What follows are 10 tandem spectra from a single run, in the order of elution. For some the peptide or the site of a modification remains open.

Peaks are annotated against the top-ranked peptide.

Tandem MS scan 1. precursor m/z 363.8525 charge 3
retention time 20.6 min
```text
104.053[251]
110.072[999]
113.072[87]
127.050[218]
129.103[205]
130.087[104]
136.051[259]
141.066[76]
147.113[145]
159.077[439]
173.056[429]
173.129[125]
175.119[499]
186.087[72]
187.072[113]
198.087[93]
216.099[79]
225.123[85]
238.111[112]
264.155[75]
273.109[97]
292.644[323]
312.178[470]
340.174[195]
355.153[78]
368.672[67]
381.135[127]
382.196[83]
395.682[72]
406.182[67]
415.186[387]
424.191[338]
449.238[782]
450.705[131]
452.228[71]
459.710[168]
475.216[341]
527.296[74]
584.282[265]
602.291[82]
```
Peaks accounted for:
147.11 y1+
382.20 y6++
340.17 y9+++
129.10 y1-H2O+
130.09 y1-NH3+
452.23 y8-H2O++
110.07 H immonium
Peptide matches:
  APGTPH[Carbamidomethyl]SHTK 15%
  APGTPHSH[Carbamidomethyl]TK 15%
The site of the modification is ambiguous.
Observed mass: 1088.536 Da

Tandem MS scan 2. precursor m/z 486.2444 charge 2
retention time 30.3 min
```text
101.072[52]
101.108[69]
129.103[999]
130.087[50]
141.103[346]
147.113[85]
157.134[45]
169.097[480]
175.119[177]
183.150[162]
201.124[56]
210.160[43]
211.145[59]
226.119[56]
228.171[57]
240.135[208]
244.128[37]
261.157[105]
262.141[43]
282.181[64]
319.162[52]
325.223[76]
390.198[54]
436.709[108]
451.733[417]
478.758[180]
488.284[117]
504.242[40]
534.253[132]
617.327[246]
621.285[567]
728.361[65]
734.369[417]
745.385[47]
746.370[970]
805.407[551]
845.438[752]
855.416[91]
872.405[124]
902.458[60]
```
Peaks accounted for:
147.11 y1+
261.16 y2+
504.24 y4+
617.33 y5+
872.41 y8+
436.71 y8++
130.09 y1-NH3+
244.13 y2-NH3+
240.14 b3-H2O+
129.10 a2+
101.07 Q immonium
101.11 K immonium
Peptide matches:
  VGTD[Dehydrated]IQDNK 70%
  VGT[Dehydrated]DIQDNK 15%
The site of the modification is ambiguous.
Observed mass: 970.474 Da

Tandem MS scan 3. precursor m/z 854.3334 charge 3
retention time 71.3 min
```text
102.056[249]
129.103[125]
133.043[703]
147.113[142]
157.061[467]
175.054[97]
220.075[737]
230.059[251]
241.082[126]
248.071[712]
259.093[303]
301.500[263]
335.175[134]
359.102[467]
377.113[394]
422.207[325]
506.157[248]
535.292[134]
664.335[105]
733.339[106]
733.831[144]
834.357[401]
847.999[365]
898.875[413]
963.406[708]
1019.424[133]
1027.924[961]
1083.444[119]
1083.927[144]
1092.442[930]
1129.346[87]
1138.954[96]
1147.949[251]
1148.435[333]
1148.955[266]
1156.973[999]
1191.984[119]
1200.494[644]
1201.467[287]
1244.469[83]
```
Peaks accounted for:
147.11 y1+
335.18 y3+
422.21 y4+
535.29 y5+
664.34 y6+
834.36 y14++
898.88 y15++
963.41 y16++
1027.92 y17++
1092.44 y18++
1156.97 y19++
1200.49 y20++
248.07 b2+
377.11 b3+
506.16 b4+
129.10 y1-H2O+
1083.44 y18-H2O++
1083.93 y18-NH3++
1147.95 y19-H2O++
230.06 b2-H2O+
359.10 b3-H2O+
133.04 a1+
220.08 a2+
848.00 prec-H2O+++
241.08 int. EE-H2O
259.09 int. EE
102.06 E immonium
Peptide matches:
  C[Carbamidomethyl]SEEEEESDREEEEEELSGMK with an M+1 precursor 99%
Calculated mass: 2558.9749 Da | Matched intensity: 82% | Observed mass: 2559.978 Da (M+1 peak)

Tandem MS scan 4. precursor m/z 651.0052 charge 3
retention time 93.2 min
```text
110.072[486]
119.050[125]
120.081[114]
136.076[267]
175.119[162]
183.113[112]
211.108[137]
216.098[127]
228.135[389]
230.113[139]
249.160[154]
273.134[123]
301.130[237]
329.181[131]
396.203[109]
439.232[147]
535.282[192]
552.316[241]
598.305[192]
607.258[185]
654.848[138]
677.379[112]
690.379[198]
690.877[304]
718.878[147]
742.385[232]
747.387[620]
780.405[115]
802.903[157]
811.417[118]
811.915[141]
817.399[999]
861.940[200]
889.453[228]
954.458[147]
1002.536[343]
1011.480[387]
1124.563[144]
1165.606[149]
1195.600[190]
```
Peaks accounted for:
175.12 y1+
607.26 y6+
817.40 y8+
954.46 y9+
1011.48 y10+
1124.56 y11+
1195.60 y12+
598.31 y12++
654.85 y13++
718.88 y15++
747.39 y16++
811.42 y17++
861.94 y18++
228.14 b2+
329.18 b3+
802.90 y17-NH3++
211.11 b2-NH3+
439.23 b4-H2O+
216.10 int. NT
230.11 int. TQ
110.07 H immonium
811.92 y17++ isotope
Peptide matches:
  INTQGGAIALGHPLGASGC[Carbamidomethyl]R with an M+1 precursor 99%
Calculated mass: 1948.9901 Da | Matched intensity: 62% | Observed mass: 1949.994 Da (M+1 peak)

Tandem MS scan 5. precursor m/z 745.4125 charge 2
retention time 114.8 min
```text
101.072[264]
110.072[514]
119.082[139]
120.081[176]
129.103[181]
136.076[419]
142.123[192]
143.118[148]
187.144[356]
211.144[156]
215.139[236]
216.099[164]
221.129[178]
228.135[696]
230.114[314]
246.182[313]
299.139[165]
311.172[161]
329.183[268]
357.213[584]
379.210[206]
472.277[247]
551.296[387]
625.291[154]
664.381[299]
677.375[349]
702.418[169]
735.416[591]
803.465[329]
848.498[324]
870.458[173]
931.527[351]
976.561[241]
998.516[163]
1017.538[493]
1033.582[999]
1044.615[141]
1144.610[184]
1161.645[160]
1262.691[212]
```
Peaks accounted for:
357.21 y4+
551.30 y6+
664.38 y7+
735.42 y8+
848.50 y9+
976.56 y11+
1033.58 y12+
1161.65 y13+
1262.69 y14+
228.14 b2+
329.18 b3+
1144.61 y13-NH3+
311.17 b3-H2O+
625.29 b7-NH3+
211.14 int. PL
216.10 int. NT
230.11 int. TQ
379.21 int. ALGH
101.07 Q immonium
110.07 H immonium
Peptide matches:
  INTQGGAIALGHPLGA 99%
Calculated mass: 1488.8049 Da | Matched intensity: 58% | Observed mass: 1488.810 Da | Termini: one end was not made by the enzyme

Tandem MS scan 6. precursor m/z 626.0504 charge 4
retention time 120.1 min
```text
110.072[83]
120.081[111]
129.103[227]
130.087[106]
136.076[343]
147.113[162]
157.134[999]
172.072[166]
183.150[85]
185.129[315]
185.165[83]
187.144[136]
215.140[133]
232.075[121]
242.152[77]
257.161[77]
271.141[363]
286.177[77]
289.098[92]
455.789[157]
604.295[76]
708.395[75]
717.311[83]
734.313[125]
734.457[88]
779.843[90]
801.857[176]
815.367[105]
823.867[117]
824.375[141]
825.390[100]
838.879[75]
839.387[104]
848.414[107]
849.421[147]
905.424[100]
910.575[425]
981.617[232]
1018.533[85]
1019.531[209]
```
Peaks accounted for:
147.11 y1+
905.42 y16++
129.10 y1-H2O+
130.09 y1-NH3+
110.07 H immonium
136.08 Y immonium
Peptide matches:
  GAGVEIYPGSTC[Carbamidomethyl]TLLDNGIHHC[Carbamidomethyl]K with an M+2 precursor 40%
Observed mass: 2500.172 Da (M+2 peak)

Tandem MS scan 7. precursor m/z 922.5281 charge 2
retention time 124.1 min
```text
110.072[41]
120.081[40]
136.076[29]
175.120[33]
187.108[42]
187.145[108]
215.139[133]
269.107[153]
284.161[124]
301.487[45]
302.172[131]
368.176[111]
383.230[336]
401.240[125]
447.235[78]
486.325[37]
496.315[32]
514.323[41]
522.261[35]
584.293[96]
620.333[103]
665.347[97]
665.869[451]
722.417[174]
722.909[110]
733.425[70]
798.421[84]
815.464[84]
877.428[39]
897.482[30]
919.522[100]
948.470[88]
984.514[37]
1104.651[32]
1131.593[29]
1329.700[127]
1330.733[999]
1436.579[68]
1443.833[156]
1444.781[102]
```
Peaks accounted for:
175.12 y1+
620.33 y6+
733.43 y7+
919.52 y9+
1104.65 y10+
1330.73 y12+
665.87 y12++
1443.83 y13+
722.42 y13++
815.46 y15++
215.14 b2+
302.17 b3+
401.24 b4+
514.32 b5+
284.16 b3-H2O+
383.23 b4-H2O+
496.32 b5-H2O+
187.15 a2+
187.11 int. SV
Peptide matches:
  TLSVLPEK[Carbamidomethyl]SVIGTSSLR 75%
Observed mass: 1843.042 Da

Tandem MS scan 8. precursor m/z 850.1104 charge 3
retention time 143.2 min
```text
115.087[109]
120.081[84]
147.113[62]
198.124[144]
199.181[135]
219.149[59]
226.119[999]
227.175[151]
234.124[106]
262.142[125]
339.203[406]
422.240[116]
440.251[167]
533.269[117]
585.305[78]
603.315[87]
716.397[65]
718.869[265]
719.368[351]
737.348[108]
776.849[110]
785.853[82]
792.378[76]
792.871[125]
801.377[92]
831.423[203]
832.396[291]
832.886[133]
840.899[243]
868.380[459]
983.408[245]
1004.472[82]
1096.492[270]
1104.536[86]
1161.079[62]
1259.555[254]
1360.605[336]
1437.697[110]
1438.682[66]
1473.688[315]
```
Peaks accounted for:
147.11 y1+
1004.47 y18++
1104.54 y20++
1161.08 y21++
227.18 b2+
199.18 a2+
Peptide matches:
  LLISLSQGNRDESTNVDMSLVQK with an M+1 precursor 60%
Observed mass: 2547.309 Da (M+1 peak)

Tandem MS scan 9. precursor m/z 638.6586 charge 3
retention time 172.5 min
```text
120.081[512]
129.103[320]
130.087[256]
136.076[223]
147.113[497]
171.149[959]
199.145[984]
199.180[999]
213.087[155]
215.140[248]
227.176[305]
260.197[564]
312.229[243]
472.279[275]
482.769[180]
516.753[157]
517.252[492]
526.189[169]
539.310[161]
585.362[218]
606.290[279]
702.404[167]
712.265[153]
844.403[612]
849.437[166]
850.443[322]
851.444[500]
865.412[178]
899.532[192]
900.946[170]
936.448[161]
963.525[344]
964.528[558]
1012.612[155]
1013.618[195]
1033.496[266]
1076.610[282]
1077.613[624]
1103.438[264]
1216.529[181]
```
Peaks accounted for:
147.11 y1+
260.20 y2+
472.28 y4+
585.36 y5+
844.40 y13++
900.95 y14++
227.18 b2+
129.10 y1-H2O+
130.09 y1-NH3+
199.18 a2+
526.19 int. SDEH[Carbamidomethyl]
136.08 Y immonium
Peptide matches:
  IISDEH[Carbamidomethyl]WYLDLPDLK 25%
  IISDE[Carbamidomethyl]HWYLDLPDLK 5%
The site of the modification is ambiguous.
Observed mass: 1912.954 Da

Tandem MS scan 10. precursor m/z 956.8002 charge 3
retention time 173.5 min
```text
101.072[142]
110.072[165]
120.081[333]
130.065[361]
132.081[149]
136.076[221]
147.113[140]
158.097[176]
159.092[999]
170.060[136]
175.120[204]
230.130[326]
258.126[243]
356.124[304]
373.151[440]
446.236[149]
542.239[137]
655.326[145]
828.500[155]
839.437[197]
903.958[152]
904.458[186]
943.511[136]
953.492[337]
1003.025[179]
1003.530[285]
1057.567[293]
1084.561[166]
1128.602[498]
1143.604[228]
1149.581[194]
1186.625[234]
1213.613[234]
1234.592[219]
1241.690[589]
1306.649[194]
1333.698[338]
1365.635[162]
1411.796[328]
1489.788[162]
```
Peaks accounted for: none made
Peptide matches: unknown
Observed mass: 2867.379 Da

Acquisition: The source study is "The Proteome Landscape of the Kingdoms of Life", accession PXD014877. Automated in-StageTip (PreOmics iST) lysis, reduction and alkylation at 95 °C, trypsin/LysC digestion; eukaryotic peptides fractionated into 8 high-pH reversed-phase fractions; nanoLC on uPAC micropillar columns, label-free DDA on Q Exactive HF-X. Sample details: organism: Gallus gallus; fraction: high-pH fraction 7. enzyme=trypsin. Fragment ions were generated by HCD.